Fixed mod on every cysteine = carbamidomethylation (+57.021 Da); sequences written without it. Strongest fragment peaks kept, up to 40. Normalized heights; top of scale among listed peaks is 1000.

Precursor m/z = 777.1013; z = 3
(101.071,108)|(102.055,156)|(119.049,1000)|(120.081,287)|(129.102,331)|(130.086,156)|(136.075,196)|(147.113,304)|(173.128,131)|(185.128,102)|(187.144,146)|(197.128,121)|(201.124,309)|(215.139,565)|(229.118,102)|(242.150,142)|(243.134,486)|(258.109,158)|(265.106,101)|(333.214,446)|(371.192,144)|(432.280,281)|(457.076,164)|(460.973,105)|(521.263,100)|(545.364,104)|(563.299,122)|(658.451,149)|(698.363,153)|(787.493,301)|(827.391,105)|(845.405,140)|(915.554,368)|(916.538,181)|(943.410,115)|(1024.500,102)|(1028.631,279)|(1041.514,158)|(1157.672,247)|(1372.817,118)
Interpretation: LSVNSENTITLEIQELLVSVK (confident)
Modifications: none
Precursor error: +1.4 ppm
Taxon: Vibrio cholerae
Peak annotations: 101.071 imm(Q), 102.055 imm(E), 129.102 y1-18, 130.086 y1-17, 147.113 y1, 173.128 a2, 201.124 b2, 333.214 y3, 371.192 internal EIQ, 432.280 y4, 545.364 y5, 658.451 y6, 787.493 y7, 827.391 b8-18, 845.405 b8, 915.554 y8, 1028.631 y9, 1041.514 b10-18, 1157.672 y10

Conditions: Species: Vibrio cholerae O1 biovar El Tor str. N16961. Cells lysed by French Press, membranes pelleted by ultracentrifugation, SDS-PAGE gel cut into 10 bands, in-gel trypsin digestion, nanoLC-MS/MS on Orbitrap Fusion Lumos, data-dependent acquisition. Experimental condition: strain: N16961; material: membrane fraction; fraction: gel band 10. Protein digestion was performed with trypsin. Data acquired on Orbitrap Fusion Lumos.